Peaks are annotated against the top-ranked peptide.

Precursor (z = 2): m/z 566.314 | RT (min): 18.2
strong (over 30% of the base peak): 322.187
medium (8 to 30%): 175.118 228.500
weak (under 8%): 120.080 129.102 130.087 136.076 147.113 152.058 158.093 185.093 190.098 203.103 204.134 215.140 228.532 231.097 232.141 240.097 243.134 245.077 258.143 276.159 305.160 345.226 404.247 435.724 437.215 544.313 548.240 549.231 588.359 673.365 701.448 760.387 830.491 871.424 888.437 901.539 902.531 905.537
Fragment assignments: y1-18 at 129.102, y1-17 at 130.087, y1 at 147.113, a2 at 203.103, b2 at 231.097, y2-18 at 258.143, y2 at 276.159, y3 at 404.247, y6 at 701.448, y7 at 830.491, y8 at 901.539
Interpretation: TEAEIALKEK [0.90]
Modifications: none | Monoisotopic mass: 1130.6183 Da | From protein: Plectin (PLEC, Q15149) | Protein positions: 1987-1996 | Measured neutral mass: 1130.613 Da

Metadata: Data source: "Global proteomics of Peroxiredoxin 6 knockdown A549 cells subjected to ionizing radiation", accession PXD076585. Sample source (organism): Homo sapiens. The study asks which proteome changes make Peroxiredoxin 6 (PRDX6) knockdown A549 lung cancer cells more sensitive to ionizing-radiation-induced cell death. Cells were given PRDX6 knockdown, 4 Gy ionizing radiation, or both, and profiled by global proteomics. Sample details: strain: A549; material: cells. Proteolytic enzyme: trypsin. Mass spectrometer Orbitrap Exploris 480, fragmentation HCD.